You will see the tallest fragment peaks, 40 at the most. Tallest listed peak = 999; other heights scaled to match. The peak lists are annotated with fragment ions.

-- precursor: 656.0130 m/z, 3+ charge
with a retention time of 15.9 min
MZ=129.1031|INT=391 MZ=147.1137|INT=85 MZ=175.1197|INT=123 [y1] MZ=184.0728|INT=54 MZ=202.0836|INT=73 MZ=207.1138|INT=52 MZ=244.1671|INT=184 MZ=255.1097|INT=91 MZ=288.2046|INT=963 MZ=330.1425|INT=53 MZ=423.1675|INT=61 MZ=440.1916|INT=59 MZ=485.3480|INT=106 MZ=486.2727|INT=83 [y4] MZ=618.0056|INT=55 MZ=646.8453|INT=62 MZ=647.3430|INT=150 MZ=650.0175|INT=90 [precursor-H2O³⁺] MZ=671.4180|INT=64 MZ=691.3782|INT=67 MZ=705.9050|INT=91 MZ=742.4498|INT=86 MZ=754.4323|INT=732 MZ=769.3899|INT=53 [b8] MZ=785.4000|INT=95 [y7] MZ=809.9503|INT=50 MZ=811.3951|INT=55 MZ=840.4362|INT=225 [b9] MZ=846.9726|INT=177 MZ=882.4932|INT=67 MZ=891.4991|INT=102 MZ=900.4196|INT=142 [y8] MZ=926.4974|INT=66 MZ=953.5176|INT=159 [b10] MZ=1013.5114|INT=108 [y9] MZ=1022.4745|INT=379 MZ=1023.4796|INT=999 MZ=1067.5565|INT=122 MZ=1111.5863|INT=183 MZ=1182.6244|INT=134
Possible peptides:
#1 ALGRGENAAIIDGNQPVDR | 0.90
PTMs: none; Bonds covered: 7 of 18; Protein match: Thymidylate kinase (tmk, A0A8S0XWQ5); Neutral mass: 1965.017 Da; Order taken from the database: A1-A8, G13-Q15, P16-D18

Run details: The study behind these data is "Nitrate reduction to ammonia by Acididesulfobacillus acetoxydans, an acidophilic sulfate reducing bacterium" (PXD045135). The material is from Acididesulfobacillus acetoxydans. Experimental condition: strain: DSM 29876; material: cells; medium: anoxic basal medium with glycerol and yeast extract; time: mid-exponential phase; treatment: sulfate as electron acceptor (20 mM sulfate). Enzymatic digestion was performed using trypsin. Acquisition details: instrument Orbitrap Exploris 480, fragmentation HCD.